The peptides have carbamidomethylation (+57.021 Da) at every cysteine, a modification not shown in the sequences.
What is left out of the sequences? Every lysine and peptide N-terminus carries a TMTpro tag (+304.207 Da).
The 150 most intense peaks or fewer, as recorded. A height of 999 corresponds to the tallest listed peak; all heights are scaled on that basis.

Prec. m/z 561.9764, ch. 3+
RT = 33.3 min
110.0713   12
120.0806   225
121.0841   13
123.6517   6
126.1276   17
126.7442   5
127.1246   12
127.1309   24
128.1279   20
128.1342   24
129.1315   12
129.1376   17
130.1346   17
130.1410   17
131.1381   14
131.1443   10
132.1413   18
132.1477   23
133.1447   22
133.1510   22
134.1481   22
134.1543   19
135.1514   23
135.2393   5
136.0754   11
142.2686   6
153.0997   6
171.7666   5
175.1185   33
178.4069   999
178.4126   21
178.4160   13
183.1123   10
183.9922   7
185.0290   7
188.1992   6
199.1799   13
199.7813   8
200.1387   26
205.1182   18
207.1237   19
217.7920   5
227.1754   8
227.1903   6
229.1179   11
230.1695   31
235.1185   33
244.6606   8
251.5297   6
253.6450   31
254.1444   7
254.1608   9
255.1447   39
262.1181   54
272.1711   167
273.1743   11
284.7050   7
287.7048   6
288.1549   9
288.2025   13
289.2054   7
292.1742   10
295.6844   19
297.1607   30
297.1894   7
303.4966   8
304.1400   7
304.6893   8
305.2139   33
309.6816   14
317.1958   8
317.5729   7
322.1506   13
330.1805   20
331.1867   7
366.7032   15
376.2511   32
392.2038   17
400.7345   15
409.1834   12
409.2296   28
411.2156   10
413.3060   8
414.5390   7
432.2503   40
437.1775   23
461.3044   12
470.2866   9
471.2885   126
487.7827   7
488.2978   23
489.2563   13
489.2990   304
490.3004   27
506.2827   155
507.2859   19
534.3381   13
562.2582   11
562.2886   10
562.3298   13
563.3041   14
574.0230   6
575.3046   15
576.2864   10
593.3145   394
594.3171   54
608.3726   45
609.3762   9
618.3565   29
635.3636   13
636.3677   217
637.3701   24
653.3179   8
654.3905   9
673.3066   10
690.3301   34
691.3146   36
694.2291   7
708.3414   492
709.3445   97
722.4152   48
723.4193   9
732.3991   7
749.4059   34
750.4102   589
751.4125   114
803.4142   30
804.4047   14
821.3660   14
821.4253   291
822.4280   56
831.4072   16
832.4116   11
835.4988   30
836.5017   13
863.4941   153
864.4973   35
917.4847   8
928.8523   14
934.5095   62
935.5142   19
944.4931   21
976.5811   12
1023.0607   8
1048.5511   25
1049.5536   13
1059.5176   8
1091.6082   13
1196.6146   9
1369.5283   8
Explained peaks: imm. H = 110.07, imm. F = 120.08, imm. F 13C = 121.08, tag reporter = 126.13, tag reporter = 127.12, tag reporter = 127.13, tag reporter = 128.13, tag reporter = 128.13, tag reporter = 129.13, tag reporter = 129.14, tag reporter = 130.13, tag reporter = 130.14, tag reporter = 131.14, tag reporter = 131.14, tag reporter = 132.14, tag reporter = 132.15, tag reporter = 133.14, tag reporter = 133.15, tag reporter = 134.15, tag reporter = 134.15, tag reporter = 135.15, y1 = 175.12, int LL-CO = 199.18, y3(2+) = 205.12, int PH-CO = 207.12, int LL = 227.18, int LD = 229.12, int PH = 235.12, y4(2+) = 253.65, y4(2+) 13C = 254.14, y2-H2O = 254.16, y2-NH3 = 255.14, int FN = 262.12, y2 = 272.17, y2 13C = 273.17, y5-H2O(2+) = 288.15, y5(2+) = 297.16, int SPH-H2O = 304.14, tag ion = 305.21, int SPH = 322.15, y3-NH3 = 392.20, y3 = 409.23, y7(2+) = 411.22, int DSPH = 437.18, a2 = 461.30, b2-H2O = 471.29, y4-NH3 = 489.26, b2 = 489.30, b2 13C = 490.30, y4 = 506.28, y4 13C = 507.29, y5-H2O = 575.30, y5-NH3 = 576.29, y5 = 593.31, y5 13C = 594.32, a3 = 608.37, a3 13C = 609.38, b3-H2O = 618.36, b3 = 636.37, b3 13C = 637.37, y6-H2O = 690.33, y6-NH3 = 691.31, y6 = 708.34, y6 13C = 709.34, a4 = 722.42, a4 13C = 723.42, b4-H2O = 732.40, b4 = 750.41, b4 13C = 751.41, y7-H2O = 803.41, y7-NH3 = 804.40, y7 = 821.43, y7 13C = 822.43, a5 = 835.50, a5 13C = 836.50, b5 = 863.49, b5 13C = 864.50, y8-NH3 = 917.48, y8 = 934.51, y8 13C = 935.51, b6 = 976.58, y9 = 1048.55, y9 13C = 1049.55, b7 = 1091.61
Candidates:
* PSFNLLDSPHPR (prob. 99%)
Mods: only the fixed ones
Formula: C70[13C]7H119N19[15N]2O21
Monoisotopic mass: 1682.9065 Da
Precursor error: +0.5 ppm
Bonds covered: 10 of 11
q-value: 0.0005
Protein's organism: Homo sapiens
Order taken from the database: P1-S2

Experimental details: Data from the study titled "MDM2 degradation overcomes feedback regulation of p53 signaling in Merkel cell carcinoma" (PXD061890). This one is from Homo sapiens. The protease used was trypsin. Instrument: Orbitrap Fusion Lumos (fragmentation by HCD).